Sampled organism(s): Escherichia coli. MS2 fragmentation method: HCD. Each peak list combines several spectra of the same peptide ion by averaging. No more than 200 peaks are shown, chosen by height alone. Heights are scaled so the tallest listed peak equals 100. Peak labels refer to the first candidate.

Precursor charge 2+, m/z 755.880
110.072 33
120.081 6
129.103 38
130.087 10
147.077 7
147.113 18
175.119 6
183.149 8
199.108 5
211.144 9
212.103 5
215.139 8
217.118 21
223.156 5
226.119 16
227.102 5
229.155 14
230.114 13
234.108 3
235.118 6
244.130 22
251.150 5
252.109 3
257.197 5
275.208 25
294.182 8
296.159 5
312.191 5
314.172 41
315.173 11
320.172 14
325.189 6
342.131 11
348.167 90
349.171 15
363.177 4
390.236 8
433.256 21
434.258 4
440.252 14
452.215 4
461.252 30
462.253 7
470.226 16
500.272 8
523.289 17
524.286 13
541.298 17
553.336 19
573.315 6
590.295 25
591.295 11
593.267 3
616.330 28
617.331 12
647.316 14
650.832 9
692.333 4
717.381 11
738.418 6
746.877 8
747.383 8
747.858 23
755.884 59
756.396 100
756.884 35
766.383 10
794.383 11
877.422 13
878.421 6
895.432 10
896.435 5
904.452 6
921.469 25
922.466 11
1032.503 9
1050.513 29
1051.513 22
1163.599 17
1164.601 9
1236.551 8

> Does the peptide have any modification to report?
Yes, it carries cyclisation to pyroglutamate on E1.

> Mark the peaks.
ion	m/z
y_1 +K	147.113
y_2 +K	275.208
y_3 +D	390.236
y_5 +PE	616.330
y_6 +T	717.381
y_8 +GF	921.469
y_9 +E	1050.513
y_10 +I	1163.599
y_11^2 +H	650.832
b_3 +E(pyro)VH	348.167
b_4 +I	461.252
b_5 +E	590.295
b_6 +G	647.316
b_7 +F	794.383
b_8 +T	895.432
b_11 +PED	1236.551
y_1-H2O	129.103
y_1-NH3	130.087
y_2-H2O	257.197
y_9-H2O	1032.503
b_8-H2O	877.422
a_3	320.172
a_4	433.256
a_7	766.383
p-H2O^2	746.877
p^2	755.884
int TP	199.108
int HI-CO	223.156
int PE	227.102
int DK	244.130
int HI	251.150
int PED	342.131
int PEDK	470.226
H immonium	110.072
F immonium	120.081
b_3 13C	349.171
a_4 13C	434.258
b_4 13C	462.253
b_5 13C	591.295
y_5 13C	617.331
p-H2O^2 13C	747.383
p^2 13C	756.396
b_8-H2O 13C	878.421
b_8 13C	896.435
y_8 13C	922.466
y_9 13C	1051.513
y_10 13C	1164.601

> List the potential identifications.
#1 E(pyro)VHIEGFTPEDKK: very strong